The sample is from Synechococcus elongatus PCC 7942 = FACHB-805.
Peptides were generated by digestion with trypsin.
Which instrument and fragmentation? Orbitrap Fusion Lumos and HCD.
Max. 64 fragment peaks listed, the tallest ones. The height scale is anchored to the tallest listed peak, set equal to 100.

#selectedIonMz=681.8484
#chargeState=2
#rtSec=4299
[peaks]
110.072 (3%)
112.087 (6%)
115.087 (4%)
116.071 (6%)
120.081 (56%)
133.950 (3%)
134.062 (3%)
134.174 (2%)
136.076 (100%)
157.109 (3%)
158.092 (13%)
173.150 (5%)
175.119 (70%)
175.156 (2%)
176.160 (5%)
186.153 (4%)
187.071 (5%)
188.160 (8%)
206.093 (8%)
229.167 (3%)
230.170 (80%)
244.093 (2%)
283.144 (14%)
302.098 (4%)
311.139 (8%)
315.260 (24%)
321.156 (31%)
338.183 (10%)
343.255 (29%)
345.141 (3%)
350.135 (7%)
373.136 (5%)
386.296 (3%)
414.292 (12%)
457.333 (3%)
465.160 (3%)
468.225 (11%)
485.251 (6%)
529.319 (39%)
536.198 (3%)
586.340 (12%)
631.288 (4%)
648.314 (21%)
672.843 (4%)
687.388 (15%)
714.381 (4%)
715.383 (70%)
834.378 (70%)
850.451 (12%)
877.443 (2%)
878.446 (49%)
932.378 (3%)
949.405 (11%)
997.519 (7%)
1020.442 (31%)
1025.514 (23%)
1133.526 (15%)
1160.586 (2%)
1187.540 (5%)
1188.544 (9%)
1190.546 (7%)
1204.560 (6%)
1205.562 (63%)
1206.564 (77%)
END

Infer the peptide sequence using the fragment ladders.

In neutral form, the 2+ precursor at m/z 681.8484 has a mass of 1361.682 Da.

The y-ion series, read from the C-terminus, with a start of 19.018 (water plus a proton):
y1 175.119: +156.101 = R
y2 338.183: +163.064 = Y
y3 485.251: +147.068 = F
y4 648.314: +163.063 = Y
y? 834.378: +186.064 = a gap, perhaps W, or A + D, or E + G
y? 949.405: +115.027 = D
y? 1020.442: +71.037 = A
From: last y ion; to: whole peptide (MH+); difference: 342.25 = L/I with the terminal +229.16

b series | from N-terminus | start H+ (1.007):
b1 343.255: +342.248 = L/I with the terminal +229.16
b2 414.292: +71.037 = A
b3 529.319: +115.027 = D
b4 586.340: +57.021 = G
b5 715.383: +129.043 = E
b6 878.446: +163.063 = Y
b7 1025.514: +147.068 = F
Difference between MH+ less water and the last b ion: 319.16 = a gap, perhaps R + Y

The sequence assigned to this spectrum is (tmt)-LADGEYFYR, and its computed mass is 1361.682 Da. Caveat: nothing in these steps tells L from I.

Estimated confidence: 99%
Annotated peaks:
  175.119 y1
  338.183 y2
  485.251 y3
  648.314 y4
  834.378 y6
  949.405 y7
  1020.442 y8
  343.255 b1
  414.292 b2
  529.319 b3
  586.340 b4
  715.383 b5
  878.446 b6
  1025.514 b7
  157.109 y1-H2O
  158.092 y1-NH3
  321.156 y2-NH3
  468.225 y3-NH3
  631.288 y4-NH3
  932.378 y7-NH3
  315.260 a1
  386.296 a2
  687.388 a5
  850.451 a6
  997.519 a7
  672.843 precursor-H2O(2+)
  187.071 internal AD
  244.093 internal ADG
  283.144 internal YF-CO
  302.098 internal DGE
  311.139 internal YF
  350.135 internal GEY
  373.136 internal ADGE
  465.160 internal DGEY
  112.087 R-NH3 immonium
  120.081 F immonium
  136.076 Y immonium
  230.170 intact tag